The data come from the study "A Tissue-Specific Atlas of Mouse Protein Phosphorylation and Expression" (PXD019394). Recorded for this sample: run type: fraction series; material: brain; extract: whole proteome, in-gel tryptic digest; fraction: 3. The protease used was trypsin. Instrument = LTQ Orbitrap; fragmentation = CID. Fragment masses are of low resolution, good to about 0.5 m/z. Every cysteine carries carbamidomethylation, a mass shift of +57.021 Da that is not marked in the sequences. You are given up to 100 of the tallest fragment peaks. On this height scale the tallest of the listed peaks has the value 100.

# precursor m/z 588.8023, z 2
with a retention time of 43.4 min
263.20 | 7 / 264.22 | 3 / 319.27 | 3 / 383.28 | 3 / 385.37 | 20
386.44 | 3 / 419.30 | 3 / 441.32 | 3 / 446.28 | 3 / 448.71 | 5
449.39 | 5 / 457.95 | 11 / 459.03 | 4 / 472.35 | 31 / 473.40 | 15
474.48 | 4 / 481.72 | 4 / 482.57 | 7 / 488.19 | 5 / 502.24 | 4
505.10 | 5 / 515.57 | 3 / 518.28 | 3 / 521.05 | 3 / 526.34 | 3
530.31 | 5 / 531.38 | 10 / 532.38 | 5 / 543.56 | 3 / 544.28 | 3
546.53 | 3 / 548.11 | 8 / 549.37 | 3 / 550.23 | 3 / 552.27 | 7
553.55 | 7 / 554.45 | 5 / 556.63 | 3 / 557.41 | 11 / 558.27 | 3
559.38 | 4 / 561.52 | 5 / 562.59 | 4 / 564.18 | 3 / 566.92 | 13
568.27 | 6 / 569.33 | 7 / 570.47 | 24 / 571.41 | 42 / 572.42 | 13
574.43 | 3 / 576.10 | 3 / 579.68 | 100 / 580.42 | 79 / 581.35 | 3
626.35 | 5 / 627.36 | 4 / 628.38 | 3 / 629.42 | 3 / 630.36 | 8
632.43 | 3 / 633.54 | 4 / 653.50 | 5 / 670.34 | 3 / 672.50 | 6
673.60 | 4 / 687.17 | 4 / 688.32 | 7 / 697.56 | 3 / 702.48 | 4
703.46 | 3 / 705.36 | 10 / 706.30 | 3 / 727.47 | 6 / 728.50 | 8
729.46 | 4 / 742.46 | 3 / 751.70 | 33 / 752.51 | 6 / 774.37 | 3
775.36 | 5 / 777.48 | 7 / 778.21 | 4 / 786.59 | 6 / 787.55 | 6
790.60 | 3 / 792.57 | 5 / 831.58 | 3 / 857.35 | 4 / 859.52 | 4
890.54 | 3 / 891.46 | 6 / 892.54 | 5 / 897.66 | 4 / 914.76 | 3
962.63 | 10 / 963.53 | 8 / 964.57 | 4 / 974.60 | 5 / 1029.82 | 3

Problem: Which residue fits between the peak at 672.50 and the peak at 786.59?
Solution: It works out to 114.09, which fits asparagine (N) (residue mass 114.04).

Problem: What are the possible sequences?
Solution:
  FDQNSLSPIR (confidence 99%)

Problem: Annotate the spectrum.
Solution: 579.68 [precursor-18(2+)]; 472.35 [y4]; 385.37 [y3]; 457.95 [y8(2+)]; 705.36 [b6]; 688.32 [b6-17]; 263.20 [b2]; 786.59 [y7]; 672.50 [y6]; 775.36 [b7-17]; 488.19 [b4-17]; 706.30 [b6 13C]; 774.37 [b7-18]; 386.44 [y3 13C]

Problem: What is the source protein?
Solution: Contactin-associated protein-like 4 (Cntnap4, Q99P47), residues 198 to 207.